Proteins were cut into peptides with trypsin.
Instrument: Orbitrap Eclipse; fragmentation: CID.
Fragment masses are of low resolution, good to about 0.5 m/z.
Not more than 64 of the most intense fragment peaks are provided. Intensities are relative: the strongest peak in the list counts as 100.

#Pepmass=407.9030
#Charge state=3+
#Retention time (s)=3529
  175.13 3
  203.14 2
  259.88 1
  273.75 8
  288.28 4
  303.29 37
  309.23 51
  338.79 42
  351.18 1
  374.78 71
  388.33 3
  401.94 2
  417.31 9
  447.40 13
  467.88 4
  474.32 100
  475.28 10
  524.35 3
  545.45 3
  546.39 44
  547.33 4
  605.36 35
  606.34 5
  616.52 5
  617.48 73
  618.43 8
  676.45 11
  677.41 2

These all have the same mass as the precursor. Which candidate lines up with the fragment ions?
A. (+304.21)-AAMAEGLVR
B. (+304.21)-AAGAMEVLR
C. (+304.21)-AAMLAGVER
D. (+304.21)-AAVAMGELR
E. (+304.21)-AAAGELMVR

D. Match counts for b and y ions: 4 for A, 4 for B, 3 for C, 12 for D and 6 for E.

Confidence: 99%
Labelled peaks: 175.13 y1; 273.75 b3++; 288.28 y2; 303.29 y5++; 309.23 b4++; 338.79 y6++; 374.78 b5++; 388.33 y7++; 417.31 y3; 447.40 b2; 467.88 b7++; 474.32 y4; 475.28 y4 isotope; 524.35 b8++; 546.39 b3; 547.33 b3 isotope; 605.36 y5; 606.34 y5 isotope; 617.48 b4; 618.43 b4 isotope; 676.45 y6; 677.41 y6 isotope